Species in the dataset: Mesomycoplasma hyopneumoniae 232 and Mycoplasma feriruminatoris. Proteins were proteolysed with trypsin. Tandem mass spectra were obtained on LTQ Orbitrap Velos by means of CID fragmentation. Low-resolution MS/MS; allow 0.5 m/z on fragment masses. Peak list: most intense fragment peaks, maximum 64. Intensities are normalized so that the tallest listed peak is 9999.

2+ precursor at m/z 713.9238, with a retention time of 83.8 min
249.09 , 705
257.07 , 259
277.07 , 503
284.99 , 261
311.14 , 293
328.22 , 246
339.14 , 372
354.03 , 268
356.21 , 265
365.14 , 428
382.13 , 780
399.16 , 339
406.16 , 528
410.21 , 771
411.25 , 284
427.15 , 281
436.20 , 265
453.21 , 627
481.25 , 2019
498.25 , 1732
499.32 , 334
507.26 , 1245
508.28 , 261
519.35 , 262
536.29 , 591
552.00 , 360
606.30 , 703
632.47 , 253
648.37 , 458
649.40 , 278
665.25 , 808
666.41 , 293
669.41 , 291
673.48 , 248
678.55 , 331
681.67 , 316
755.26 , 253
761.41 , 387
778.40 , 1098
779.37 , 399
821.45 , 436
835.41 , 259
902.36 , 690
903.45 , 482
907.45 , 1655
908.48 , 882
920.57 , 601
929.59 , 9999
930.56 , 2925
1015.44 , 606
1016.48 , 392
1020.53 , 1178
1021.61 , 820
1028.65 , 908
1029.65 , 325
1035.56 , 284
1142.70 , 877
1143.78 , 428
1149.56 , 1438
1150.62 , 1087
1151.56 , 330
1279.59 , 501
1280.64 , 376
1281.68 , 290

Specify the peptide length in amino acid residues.
Number of residues: 14.

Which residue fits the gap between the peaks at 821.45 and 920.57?
The residue matching the gap of 99.12 is valine (V), residue mass 99.07.

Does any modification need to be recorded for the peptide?
No, none to report.

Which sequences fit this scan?
1. AAAANVPIIVFVNK - 99%

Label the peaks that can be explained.
y4 507.26; y5 606.30; y8 929.59; y9 1028.65; y10 1142.70; y13++ 678.55; b5 399.16; b6 498.25; b9 821.45; b10 920.57; b5-NH3 382.13; b6-NH3 481.25; b12-NH3 1149.56; a4 257.07; b6 iso1 499.32; y4 iso1 508.28; y8 iso1 930.56; y9 iso1 1029.65; y10 iso1 1143.78; b12-NH3 iso1 1150.62

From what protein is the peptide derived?
Translation initiation factor IF-2 (infB, Q5ZZV6, Mesomycoplasma hyopneumoniae), residues 208 to 221.

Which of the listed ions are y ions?
y4, y5, y8, y9, y10 and y13.

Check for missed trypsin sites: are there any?
Missed sites: 0.